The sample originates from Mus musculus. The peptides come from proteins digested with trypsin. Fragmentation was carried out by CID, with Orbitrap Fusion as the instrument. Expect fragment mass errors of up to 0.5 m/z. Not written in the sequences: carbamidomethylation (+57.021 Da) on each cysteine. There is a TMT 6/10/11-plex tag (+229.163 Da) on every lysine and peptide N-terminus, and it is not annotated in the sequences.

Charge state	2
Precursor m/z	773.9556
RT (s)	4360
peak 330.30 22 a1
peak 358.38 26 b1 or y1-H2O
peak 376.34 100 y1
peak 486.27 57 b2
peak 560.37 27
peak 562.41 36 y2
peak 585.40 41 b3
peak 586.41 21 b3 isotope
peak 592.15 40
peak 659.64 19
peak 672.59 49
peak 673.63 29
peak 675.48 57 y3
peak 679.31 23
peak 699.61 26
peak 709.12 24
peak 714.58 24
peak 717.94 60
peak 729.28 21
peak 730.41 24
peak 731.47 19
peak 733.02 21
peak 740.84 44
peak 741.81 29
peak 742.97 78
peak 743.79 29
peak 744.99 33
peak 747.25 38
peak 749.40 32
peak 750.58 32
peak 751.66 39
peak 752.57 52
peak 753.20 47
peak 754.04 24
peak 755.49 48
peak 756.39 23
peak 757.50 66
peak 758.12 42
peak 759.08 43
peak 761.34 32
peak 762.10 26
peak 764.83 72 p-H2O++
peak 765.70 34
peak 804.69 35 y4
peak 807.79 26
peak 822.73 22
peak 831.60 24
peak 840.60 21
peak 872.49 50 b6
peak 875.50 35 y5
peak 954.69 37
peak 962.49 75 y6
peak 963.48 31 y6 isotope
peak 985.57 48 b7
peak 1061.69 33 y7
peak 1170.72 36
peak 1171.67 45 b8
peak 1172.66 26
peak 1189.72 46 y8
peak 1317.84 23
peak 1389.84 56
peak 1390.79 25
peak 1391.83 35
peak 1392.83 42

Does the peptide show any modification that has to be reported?
No.

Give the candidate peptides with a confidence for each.
1) QQVSAELWK	99%